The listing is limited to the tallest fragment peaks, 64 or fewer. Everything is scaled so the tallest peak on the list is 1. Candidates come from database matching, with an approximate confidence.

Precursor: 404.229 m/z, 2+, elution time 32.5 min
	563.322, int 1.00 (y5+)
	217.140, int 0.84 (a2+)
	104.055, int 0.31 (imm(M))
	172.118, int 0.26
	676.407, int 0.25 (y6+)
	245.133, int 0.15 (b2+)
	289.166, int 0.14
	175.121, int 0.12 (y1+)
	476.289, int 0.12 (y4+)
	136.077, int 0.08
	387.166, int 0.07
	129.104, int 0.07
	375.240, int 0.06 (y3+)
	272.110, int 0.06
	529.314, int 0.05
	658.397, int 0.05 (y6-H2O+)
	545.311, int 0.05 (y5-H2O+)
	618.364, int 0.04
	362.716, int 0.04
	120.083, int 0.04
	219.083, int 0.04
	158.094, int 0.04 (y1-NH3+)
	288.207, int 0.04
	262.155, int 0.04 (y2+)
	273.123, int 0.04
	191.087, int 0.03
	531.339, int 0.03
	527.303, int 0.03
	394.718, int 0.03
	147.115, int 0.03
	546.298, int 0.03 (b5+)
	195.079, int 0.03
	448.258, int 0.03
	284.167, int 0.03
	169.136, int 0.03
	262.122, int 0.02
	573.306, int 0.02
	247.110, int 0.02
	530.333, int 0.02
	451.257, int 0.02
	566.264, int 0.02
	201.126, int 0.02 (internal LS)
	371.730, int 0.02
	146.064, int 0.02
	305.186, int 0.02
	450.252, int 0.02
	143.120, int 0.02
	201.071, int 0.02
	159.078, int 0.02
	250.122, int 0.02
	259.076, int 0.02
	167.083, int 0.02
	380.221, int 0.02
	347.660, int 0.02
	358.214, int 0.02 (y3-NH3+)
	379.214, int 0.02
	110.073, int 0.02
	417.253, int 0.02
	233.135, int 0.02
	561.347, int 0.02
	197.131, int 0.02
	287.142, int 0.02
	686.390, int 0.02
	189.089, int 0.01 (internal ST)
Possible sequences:
- MLSTISR (99%)
Modifications: none
Formula: C33H62N10O11S
Theoretical neutral mass: 806.4320 Da
Matched intensity: 64%
Bond coverage: 6 of 6
Protein's organism: Leuconostoc gasicomitatum
Neutral mass: 806.443 Da
Residues whose order the peaks leave open: none

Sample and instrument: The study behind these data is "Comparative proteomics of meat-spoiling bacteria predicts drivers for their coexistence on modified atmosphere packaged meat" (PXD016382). Proteolysis: trypsin. Which instrument and fragmentation? Q Exactive HF-X and HCD.